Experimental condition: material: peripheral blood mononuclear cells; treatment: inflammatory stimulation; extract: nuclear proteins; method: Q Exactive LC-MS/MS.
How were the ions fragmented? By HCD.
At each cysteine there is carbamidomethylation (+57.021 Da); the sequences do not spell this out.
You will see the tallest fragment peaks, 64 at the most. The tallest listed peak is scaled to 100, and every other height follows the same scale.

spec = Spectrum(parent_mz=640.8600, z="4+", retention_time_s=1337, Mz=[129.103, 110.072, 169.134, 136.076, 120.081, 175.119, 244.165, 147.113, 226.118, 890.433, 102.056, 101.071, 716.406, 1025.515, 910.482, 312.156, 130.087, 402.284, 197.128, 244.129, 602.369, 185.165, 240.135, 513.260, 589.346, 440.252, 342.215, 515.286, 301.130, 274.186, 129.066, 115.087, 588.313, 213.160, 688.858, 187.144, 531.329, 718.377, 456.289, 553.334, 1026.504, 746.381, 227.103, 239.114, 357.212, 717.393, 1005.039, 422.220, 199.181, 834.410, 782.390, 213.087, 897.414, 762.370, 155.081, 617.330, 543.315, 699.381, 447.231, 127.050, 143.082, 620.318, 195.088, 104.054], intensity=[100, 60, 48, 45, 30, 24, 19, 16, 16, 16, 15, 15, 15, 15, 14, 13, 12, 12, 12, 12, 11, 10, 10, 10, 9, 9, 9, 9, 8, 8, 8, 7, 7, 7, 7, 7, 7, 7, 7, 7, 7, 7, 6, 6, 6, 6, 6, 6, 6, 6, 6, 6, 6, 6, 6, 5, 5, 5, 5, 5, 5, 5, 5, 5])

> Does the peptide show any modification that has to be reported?
Yes, deamidation on N14.

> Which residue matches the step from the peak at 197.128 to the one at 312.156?
Peak-to-peak difference 115.028; matches aspartate (D), residue mass 115.027.

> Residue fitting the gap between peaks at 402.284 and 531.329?
The separation is 129.045, consistent with glutamate (E) at residue mass 129.043.

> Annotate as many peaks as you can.
y1 +K = 147.11, y3 +VR = 402.28, y4 +E = 531.33, y5 +A = 602.37, y6 +N = 716.41, y8 +GH = 910.48, y9 +N(deam) = 1025.52, y9++ = 513.26, y11++ +TI = 620.32, y12++ +H = 688.86, b2 +PV = 197.13, b3 +D = 312.16, b4 +K = 440.25, b5 +I = 553.33, y1-H2O = 129.10, y1-NH3 = 130.09, y6-NH3 = 699.38, y8-NH3++ = 447.23, a2 = 169.13, IV-CO internal = 185.17, GH internal = 195.09, IV internal = 213.16, HT internal = 239.11, DK internal = 244.13, YH internal = 301.13, DKI internal = 357.21, immonium Q = 101.07, immonium E = 102.06, immonium H = 110.07, immonium Y = 136.08

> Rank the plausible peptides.
* PVDKIVLQKYHTIN(deam)GHNAEVRK - 0.90

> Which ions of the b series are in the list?
b2, b3, b4 and b5.

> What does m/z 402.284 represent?
m/z 402.284 represents y3, namely the last 3 residues (VRK), charge 1+.

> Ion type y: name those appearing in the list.
y1, y3, y4, y5, y6, y8, y9, y11 and y12.

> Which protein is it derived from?
Heterogeneous nuclear ribonucleoproteins A2/B1 (HNRNPA2B1, P22626), residues 165 to 186.